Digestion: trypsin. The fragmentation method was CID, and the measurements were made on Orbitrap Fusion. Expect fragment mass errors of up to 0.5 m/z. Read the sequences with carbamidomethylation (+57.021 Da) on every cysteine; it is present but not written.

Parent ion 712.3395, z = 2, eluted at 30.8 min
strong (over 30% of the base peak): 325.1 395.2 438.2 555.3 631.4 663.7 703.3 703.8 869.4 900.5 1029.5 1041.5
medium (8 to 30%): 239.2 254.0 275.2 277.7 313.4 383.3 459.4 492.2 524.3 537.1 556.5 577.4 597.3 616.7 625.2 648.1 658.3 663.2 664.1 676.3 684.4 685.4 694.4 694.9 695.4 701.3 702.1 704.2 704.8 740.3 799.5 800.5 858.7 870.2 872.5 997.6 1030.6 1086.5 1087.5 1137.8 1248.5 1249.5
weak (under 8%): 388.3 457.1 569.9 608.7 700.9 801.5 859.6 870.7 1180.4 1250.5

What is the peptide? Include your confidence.
ILRGDESEEGYR [99%]

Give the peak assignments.
383.3 (b3) | 395.2 (y3) | 524.3 (y4) | 555.3 (b5) | 556.5 (b5+i) | 684.4 (b6) | 703.3 (prec-H2O^2) | 740.3 (y6) | 869.4 (y7) | 870.2 (y7+i) | 900.5 (b8) | 1029.5 (b9) | 1030.6 (b9+i) | 1041.5 (y9) | 1086.5 (b10) | 1087.5 (b10+i) | 1180.4 (y10-NH3) | 1249.5 (b11) | 1250.5 (b11+i)

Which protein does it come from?
Uncharacterized protein (AB1Y20_003908, A0AB34J558), residues 248 to 259.

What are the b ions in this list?
b3, b5, b6, b8, b9, b10 and b11.

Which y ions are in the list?
y3, y4, y6, y7 and y9.

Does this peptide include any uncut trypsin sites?
Missed after R3; count 1.